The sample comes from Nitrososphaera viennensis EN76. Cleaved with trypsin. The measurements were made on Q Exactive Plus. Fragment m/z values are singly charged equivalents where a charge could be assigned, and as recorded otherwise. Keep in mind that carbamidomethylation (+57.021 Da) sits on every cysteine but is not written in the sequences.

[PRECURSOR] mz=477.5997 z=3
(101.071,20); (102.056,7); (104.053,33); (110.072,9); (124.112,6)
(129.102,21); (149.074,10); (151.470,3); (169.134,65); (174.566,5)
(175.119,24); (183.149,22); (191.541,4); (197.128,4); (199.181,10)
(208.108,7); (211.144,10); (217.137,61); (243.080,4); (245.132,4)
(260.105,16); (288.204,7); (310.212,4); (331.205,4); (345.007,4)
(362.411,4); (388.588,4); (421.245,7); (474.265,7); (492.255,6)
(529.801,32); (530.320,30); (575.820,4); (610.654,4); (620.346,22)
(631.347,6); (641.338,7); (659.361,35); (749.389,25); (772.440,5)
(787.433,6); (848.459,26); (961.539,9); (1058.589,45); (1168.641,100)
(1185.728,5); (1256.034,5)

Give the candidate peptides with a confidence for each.
* IMQPLVEKYGPR (very strong, 99%)

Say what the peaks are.
101.07 is Q immonium; 102.06 is E immonium; 104.05 is M immonium; 175.12 is y1; 183.15 is PL-CO internal; 211.14 is PL internal; 217.14 is a2; 245.13 is b2; 260.11 is MQ internal; 310.21 is PLV internal; 492.26 is y4; 529.80 is y9++; 620.35 is y5; 659.36 is y11++; 749.39 is y6; 848.46 is y7; 961.54 is y8; 1058.59 is y9; 1168.64 is y10-H2O

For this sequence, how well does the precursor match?
The expected m/z is 477.5990, making the error +1.5 ppm.